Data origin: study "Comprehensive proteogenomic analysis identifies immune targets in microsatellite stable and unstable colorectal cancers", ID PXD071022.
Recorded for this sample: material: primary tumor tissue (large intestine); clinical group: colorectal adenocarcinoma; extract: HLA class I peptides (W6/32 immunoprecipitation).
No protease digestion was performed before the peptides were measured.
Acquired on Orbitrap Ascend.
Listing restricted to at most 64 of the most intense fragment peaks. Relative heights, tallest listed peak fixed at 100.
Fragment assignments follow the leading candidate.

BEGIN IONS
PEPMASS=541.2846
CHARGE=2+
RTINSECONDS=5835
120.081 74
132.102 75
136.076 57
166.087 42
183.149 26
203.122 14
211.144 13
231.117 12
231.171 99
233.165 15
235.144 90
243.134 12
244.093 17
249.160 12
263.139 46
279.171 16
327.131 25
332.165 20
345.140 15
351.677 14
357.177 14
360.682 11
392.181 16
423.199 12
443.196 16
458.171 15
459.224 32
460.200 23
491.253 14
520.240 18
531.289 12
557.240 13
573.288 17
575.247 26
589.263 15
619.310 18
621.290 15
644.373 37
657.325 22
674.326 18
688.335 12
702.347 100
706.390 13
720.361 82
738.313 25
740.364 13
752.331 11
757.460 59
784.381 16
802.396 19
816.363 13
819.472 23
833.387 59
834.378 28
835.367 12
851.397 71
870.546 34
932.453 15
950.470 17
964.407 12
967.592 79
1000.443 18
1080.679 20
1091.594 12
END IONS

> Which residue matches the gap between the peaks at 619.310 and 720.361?
A difference of 101.051 is observed; it matches threonine (T), residue mass 101.048.

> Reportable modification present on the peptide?
Modifications to report: none.

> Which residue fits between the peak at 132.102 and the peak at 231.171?
The match is valine (V): gap 99.069, residue mass 99.068.

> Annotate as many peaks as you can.
b6-H2O at 702.347, y2 at 231.171, a2 at 235.144, b6 at 720.361, y1 at 132.102, b7 at 851.397, b7-H2O at 833.387, imm. Y at 136.076, b2 at 263.139, b7-NH3 at 834.378, internal-DQT-H2O at 327.131, internal-TMV at 332.165, y7-NH3 at 802.396, internal-YIDQ at 520.240, b5 at 619.310, b8 at 950.470, internal-DQ at 244.093, internal-YID at 392.181, internal-DQT at 345.140, b8-H2O at 932.453, b4 at 491.253, internal-MV-CO at 203.122, internal-IDQ at 357.177, y6-H2O at 688.335, internal-MV at 231.117

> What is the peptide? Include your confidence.
VYIDQTMVL
Conf.: near certain, 99%
Runners-up: none